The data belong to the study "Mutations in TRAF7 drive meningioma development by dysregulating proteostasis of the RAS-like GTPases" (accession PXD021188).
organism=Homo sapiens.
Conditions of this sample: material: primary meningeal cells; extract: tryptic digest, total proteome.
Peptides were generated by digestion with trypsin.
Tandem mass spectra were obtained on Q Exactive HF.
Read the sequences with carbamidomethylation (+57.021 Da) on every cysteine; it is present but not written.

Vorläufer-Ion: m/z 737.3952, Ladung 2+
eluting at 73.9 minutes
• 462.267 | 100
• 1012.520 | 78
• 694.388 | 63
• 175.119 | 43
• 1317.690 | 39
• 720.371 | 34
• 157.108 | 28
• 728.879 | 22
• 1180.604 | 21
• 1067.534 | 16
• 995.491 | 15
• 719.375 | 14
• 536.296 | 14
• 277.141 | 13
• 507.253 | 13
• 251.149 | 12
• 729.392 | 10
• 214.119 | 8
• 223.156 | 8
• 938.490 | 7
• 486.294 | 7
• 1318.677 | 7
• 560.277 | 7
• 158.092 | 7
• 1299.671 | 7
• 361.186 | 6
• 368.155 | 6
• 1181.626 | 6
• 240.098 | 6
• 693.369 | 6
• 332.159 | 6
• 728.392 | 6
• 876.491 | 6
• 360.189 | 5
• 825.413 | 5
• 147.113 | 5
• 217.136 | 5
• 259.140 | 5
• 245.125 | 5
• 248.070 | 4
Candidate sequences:
#1 RHIEIFTDLSSR - 99%
PTMs: none; Molecular formula: C64H104N20O20; Theoretical neutral mass: 1472.7736 Da; Precursor mass error: +1.5 ppm; Share of listed intensity explained: 68%; Bonds covered: 7 of 11; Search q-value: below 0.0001; Protein match: X-ray repair cross-complementing protein 5 (XRCC5, P13010); Location: 130-141; Organism: Homo sapiens
Marked peaks: 157.108 [y1-18], 158.092 [y1-17], 175.119 [y1], 223.156 [internal-HI-28], 245.125 [y2-17], 251.149 [internal-HI], 277.141 [b2-17], 332.159 [y3-17], 462.267 [y4], 536.296 [b4], 560.277 [y5-17], 728.392 [prec-18^2], 728.879 [prec-17^2], 825.413 [y7], 938.490 [y8], 995.491 [b8-17], 1012.520 [b8], 1067.534 [y9], 1180.604 [y10], 1299.671 [b11], 1317.690 [y11]